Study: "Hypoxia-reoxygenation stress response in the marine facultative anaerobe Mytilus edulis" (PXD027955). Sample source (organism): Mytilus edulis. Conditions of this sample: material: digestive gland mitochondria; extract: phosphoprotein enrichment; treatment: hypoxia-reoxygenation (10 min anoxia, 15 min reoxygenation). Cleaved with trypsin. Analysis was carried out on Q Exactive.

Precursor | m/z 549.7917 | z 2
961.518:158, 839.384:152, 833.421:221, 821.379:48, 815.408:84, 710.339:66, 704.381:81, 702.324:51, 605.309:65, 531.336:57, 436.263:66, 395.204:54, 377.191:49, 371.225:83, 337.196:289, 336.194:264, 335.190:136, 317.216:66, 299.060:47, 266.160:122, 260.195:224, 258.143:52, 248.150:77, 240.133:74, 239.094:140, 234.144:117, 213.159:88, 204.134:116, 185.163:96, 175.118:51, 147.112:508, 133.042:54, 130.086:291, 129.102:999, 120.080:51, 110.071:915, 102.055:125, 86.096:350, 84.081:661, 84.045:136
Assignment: HKEVTDELK
Confidence in the match: 99%
Not ruled out: nothing close
PTMs: none
Elemental formula: C47H79N13O17
Mass error: -2.6 ppm
Explained intensity: 77%
From protein: Spectrin beta chain (MEDL_33066, A0A8S3SNE2)
Identified fragments:
y1-H2O	129.102
immonium H	110.071
immonium K-NH3	84.081
y1	147.112
immonium L/I	86.096
y1-NH3	130.086
y2	260.195
y7	833.421
y8	961.518
b7	839.384
immonium E-H2O	84.045
immonium E	102.055
b2	266.160
y7-H2O	815.408
y3-H2O	371.225
y6	704.381
b2-H2O	248.150
internal KE-H2O	240.133
b6	710.339
y5	605.309
b3	395.204
internal KE	258.143
b3-H2O	377.191
b7-H2O	821.379